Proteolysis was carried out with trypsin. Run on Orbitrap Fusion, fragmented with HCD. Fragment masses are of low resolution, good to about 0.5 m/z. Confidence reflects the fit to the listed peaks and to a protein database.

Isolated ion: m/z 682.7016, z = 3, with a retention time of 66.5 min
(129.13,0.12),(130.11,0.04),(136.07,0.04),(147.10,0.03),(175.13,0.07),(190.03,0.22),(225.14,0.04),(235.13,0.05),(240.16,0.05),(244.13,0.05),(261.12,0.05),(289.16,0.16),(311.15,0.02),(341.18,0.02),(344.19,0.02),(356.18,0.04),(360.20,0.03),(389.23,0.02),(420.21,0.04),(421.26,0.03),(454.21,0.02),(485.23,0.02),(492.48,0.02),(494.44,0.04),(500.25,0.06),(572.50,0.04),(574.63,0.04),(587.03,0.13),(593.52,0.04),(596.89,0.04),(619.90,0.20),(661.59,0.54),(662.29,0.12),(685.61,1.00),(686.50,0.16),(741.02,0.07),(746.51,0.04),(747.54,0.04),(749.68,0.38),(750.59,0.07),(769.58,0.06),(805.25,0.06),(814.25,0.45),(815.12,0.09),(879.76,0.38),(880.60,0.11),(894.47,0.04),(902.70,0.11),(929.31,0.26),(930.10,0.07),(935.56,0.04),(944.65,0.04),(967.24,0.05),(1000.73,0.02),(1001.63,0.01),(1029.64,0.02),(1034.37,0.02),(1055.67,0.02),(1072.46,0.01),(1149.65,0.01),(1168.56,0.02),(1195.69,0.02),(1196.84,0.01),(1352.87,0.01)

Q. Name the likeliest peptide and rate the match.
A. (ac)-M(ox)VMEKPSPLLVGREFVR
Confidence in the match: 99%

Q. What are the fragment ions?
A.
y1 175.13
b1 190.03
a2 261.12
b2 289.16
b3 420.21
y15^3 587.03
y10^2 593.52
y16^3 619.90
b12-NH3^2 or b12-H2O^2 662.29
y12^2 685.61
y13^2 749.68
y14^2 814.25
y15^2 879.76
y16^2 929.31

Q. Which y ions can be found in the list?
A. y1, y10, y12, y13, y14, y15 and y16.